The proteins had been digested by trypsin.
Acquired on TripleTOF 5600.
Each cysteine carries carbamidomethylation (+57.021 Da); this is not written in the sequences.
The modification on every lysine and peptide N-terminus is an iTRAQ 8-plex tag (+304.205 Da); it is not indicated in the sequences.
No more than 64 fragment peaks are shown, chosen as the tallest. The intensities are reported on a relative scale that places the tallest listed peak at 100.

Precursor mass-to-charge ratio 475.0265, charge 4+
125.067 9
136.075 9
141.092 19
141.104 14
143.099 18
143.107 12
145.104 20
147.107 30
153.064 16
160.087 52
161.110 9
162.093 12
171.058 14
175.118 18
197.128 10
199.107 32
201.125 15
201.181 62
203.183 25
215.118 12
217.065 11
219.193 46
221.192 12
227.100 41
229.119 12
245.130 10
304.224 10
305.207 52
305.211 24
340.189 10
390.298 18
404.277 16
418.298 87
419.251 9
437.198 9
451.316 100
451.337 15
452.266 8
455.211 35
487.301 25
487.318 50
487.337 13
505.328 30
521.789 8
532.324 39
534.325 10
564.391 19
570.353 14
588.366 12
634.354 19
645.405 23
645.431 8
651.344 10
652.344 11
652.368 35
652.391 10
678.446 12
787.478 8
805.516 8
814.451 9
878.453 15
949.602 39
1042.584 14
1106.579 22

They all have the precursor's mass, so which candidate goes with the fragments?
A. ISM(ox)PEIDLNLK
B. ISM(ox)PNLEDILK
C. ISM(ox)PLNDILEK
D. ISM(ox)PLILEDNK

Which one? A, ISM(ox)PEIDLNLK.

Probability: 0.99
Ions assigned: y1 451.316, y3 678.446, b1 418.298, b2 505.328, b3 652.368, b5 878.453, b7 1106.579, b2-H2O 487.318, b3-CH4SO 588.366, b3-H2O 634.354, a1 390.298, internal PEI 340.189, internal PEID 455.211, intact tag 305.211